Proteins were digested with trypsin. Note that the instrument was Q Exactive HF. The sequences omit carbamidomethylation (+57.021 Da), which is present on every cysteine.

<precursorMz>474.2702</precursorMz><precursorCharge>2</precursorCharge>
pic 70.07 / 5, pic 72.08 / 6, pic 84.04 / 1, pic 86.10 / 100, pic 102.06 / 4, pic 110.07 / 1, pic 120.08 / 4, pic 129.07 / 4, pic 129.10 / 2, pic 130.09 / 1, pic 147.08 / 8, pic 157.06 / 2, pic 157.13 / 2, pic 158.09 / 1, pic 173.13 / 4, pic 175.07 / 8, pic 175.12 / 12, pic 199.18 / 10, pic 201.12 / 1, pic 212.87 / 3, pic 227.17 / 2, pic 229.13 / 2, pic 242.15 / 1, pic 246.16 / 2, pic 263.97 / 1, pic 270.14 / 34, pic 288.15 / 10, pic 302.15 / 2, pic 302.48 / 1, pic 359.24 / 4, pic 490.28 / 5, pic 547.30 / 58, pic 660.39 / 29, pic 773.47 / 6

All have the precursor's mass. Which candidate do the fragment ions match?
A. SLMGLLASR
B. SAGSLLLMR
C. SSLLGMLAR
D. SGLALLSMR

SSLLGMLAR (C). Count the b and y ions that match: 2 for A, 1 for B, 9 for C and 1 for D.

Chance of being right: 0.99
Peak identities: 175.12 y1, 246.16 y2, 359.24 y3, 490.28 y4, 547.30 y5, 660.39 y6, 773.47 y7, 175.07 b2, 288.15 b3, 158.09 y1-NH3, 229.13 y2-NH3, 157.06 b2-H2O, 270.14 b3-H2O, 147.08 a2, 173.13 int. SL-CO, 199.18 int. LL-CO, 201.12 int. SL, 227.17 int. LL, 302.15 int. LGM, 86.10 L/I immonium